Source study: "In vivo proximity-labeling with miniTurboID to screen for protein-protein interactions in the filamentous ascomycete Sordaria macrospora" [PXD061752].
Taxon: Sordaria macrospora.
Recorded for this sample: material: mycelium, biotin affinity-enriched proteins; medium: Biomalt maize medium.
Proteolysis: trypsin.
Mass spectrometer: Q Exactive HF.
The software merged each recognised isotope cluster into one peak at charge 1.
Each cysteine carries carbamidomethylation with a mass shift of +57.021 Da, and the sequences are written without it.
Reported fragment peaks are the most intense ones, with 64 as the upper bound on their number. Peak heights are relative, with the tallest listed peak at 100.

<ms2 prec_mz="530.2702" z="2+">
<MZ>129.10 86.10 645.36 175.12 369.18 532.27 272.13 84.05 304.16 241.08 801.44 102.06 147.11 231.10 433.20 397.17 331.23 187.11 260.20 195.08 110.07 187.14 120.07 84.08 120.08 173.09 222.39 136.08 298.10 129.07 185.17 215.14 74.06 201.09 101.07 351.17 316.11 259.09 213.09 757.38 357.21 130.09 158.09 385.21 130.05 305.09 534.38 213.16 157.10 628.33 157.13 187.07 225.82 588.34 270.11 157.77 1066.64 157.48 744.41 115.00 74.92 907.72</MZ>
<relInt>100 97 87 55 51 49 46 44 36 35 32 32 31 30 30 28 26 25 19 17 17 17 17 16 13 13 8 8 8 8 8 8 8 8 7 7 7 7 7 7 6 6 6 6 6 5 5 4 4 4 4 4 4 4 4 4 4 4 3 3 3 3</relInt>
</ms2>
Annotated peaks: y1+ +R 175.12 | y2+ +E 304.16 | y3+ +E 433.20 | y4+ +V 532.27 | y5+ +L 645.36 | y7+ +GV 801.44 | b2+ +EE 259.09 | b3+ +G 316.11 | y1-NH3+ 158.09 | y5-NH3+ 628.33 | b2-H2O+ 241.08 | b3-H2O+ 298.10 | b4-H2O+ 397.17 | a1+ 102.06 | a2+ 231.10 | int GV-CO 129.10 | int GV 157.10 | int VL-CO 185.17 | int EG 187.07 | int VL 213.16 | imm. E-H2O 84.05 | imm. L/I 86.10
Proposed peptides:
1. EEGVLVEER, probability 0.99
Chemical formula: C44H74N12O18; Calculated monoisotopic mass: 1058.5244 Da; Matched intensity: 61%; Cleavages seen: 7 of 8; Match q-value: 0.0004; Protein: N-acetyltransferase domain-containing protein (SMACR_04641, A0A8S8ZBM8); Location: 176-184; Measured neutral mass: 1058.526 Da; Order taken from the database: none